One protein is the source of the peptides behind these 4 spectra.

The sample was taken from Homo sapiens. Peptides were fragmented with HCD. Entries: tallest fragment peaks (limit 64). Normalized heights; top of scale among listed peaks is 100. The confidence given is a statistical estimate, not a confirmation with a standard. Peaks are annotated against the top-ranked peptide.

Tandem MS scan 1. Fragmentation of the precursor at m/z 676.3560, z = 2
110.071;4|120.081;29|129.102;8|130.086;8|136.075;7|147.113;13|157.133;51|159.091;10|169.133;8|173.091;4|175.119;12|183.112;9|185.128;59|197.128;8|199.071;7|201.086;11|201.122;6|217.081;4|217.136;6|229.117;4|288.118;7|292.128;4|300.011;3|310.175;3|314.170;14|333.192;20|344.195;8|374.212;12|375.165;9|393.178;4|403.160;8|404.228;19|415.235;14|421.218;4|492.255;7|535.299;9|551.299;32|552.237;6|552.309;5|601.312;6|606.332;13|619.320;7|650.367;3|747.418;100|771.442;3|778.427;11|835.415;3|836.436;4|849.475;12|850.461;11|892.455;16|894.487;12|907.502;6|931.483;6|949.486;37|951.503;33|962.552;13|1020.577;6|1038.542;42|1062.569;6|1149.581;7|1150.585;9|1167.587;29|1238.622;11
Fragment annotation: 747.418: y6, 185.128: b2, 157.133: a2, 1038.542: y9, 951.503: y8, 551.299: y4, 120.081: imm. F, 1167.587: y10, 333.192: y2, 404.228: y3, 314.170: b3, 415.235: int PVFA, 147.113: y1, 374.212: y6^2+, 894.487: y7, 1238.622: y11, 201.086: int AE, 159.091: imm. W, 1150.585: y10-18 isotope, 344.195: int FPV, 197.128: int PV, 129.102: y1-18, 169.133: int PV-28, 130.086: y1-17, 1149.581: y10-18, 288.118: int AES, 199.071: int ES-18, 601.312: int PVFAW, 173.091: int AE-28, 217.081: int ES, 292.128: int SGF, 650.367: y5
Assignment: LAESGFPVFAWK
P(correct): 0.99

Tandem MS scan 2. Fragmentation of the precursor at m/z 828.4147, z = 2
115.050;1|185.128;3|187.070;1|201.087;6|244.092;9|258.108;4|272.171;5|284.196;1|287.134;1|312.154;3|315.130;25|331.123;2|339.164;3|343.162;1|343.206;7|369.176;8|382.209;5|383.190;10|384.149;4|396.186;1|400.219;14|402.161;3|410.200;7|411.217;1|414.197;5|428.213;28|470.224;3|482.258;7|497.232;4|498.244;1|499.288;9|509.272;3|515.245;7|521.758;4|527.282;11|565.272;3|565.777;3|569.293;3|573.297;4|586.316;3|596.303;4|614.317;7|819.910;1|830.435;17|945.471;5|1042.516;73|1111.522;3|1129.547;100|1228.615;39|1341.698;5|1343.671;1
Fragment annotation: 1129.547: y11, 1042.516: y10, 1228.615: y12, 428.213: b5, 315.130: b4, 830.435: y8, 400.219: a5, 527.282: b6, 499.288: a6, 244.092: b3, 343.206: y3, 410.200: b5-18, 614.317: b7, 201.087: int EA, 272.171: y2, 945.471: y9, 1341.698: y13, 521.758: y10^2+, 573.297: y5, 596.303: b7-18, 258.108: int GEA, 586.316: a7, 565.777: y11^2+ isotope, 470.224: int PDGTV, 185.128: int AL, 565.272: y11^2+, 509.272: b6-18, 115.050: b2, 284.196: int ALV, 287.134: a4, 819.910: precursor-17^2+, 187.070: int GE
Assignment: GGEALVSPDGTVTEAPR
P(correct): 0.99

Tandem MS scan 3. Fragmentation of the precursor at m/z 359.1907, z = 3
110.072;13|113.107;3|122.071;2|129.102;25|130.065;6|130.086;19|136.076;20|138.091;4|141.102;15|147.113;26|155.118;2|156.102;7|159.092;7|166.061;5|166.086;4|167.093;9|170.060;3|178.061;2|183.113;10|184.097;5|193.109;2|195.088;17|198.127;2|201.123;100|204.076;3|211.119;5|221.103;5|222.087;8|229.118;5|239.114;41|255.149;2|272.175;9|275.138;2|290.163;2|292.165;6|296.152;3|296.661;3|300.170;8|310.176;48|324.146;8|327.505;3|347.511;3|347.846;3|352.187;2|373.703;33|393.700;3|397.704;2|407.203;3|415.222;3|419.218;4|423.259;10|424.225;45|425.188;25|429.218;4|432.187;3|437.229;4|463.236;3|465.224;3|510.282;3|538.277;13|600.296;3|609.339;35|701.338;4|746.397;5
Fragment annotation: 201.123: a2, 310.176: y2, 424.225: y6^2+, 239.114: int TH, 609.339: y4, 373.703: y5^2+, 147.113: y1, 129.102: y1-18, 136.076: imm. Y, 130.086: y1-17, 538.277: int LTHW, 110.072: imm. H, 423.259: y3, 272.175: int WI-28, 300.170: int WI, 324.146: int HW, 159.092: imm. W, 292.165: y2-18, 746.397: y5, 229.118: b2, 211.119: int TH-28, 221.103: int TH-18, 437.229: int HWI, 600.296: int HWIY, 415.222: y6-18^2+, 296.661: y4-17^2+, 296.152: int HW-28, 463.236: int WIY
Assignment: DLTHWIYK
P(correct): 0.99

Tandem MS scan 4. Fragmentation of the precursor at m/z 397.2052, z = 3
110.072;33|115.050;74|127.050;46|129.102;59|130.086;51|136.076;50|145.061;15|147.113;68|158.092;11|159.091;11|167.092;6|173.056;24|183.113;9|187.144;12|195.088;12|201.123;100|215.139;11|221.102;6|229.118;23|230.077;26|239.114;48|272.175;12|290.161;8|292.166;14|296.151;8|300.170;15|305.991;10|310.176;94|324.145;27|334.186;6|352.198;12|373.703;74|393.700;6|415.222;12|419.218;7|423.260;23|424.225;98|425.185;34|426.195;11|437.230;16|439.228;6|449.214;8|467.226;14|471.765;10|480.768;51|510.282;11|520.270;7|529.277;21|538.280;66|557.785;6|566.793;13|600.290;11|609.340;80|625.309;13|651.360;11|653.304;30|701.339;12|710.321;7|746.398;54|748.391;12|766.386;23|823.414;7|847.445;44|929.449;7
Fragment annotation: 201.123: int DL-28, 424.225: y6^2+, 310.176: y2, 609.340: y4, 373.703: y5^2+, 115.050: b2, 147.113: y1, 538.280: y8^2+, 129.102: y1-18, 746.398: y5, 130.086: y1-17, 480.768: y7^2+, 136.076: imm. Y, 239.114: int TH, 847.445: y6, 110.072: imm. H, 324.145: int HW, 230.077: b3, 173.056: int GD, 423.260: y3, 229.118: int DL, 529.277: y8-18^2+, 437.230: int HWI, 300.170: int WI, 145.061: int GD-28, 467.226: int DLTH, 292.166: y2-18, 566.793: y9^2+, 187.144: int LT-28, 352.198: int LTH, 272.175: int WI-28, 415.222: y6-18^2+, 215.139: int LT, 159.091: imm. W, 426.195: b5-18, 600.290: int HWIY, 471.765: y7-18^2+, 296.151: int HW-28, 557.785: y9-18^2+, 334.186: int LTH-18, 221.102: int TH-18
Assignment: GGDLTHWIYK
P(correct): 0.99

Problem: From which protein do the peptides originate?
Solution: Adenosylhomocysteinase 3 (AHCYL2, Q96HN2).

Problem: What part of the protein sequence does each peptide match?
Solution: GGEALVSPDGTVTEAPR (101-117), LAESGFPVFAWK (271-282), GGDLTHWIYK (311-320), DLTHWIYK (313-320).

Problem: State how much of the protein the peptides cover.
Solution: Sequence coverage: 39/611 residues, 6%.